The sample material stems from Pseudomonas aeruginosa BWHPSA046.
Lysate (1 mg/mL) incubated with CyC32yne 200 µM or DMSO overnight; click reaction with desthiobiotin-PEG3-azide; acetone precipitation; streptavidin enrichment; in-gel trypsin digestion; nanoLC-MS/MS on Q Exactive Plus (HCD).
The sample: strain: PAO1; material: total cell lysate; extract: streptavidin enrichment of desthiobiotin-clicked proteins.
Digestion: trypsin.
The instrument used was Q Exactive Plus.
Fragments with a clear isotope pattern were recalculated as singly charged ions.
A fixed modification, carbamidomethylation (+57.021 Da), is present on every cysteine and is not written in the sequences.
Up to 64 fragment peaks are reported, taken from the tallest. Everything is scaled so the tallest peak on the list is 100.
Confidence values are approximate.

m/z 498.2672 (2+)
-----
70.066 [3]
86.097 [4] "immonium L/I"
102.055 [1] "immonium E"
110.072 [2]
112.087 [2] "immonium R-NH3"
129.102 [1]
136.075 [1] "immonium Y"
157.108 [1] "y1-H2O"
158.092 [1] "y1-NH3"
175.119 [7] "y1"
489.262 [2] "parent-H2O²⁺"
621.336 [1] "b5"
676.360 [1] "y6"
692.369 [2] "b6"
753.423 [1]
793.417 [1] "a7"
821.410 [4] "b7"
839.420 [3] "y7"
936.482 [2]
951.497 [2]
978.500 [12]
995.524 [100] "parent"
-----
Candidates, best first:
- RYSLTAER (99%)
PTMs: none
Formula: C42H70N14O14
Calculated mass: 994.5196 Da
Precursor mass error: +0.3 ppm
Matched intensity: 85%
Backbone bonds with an ion: 5 of 7
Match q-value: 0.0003
Residues the ladder does not order: S3-T5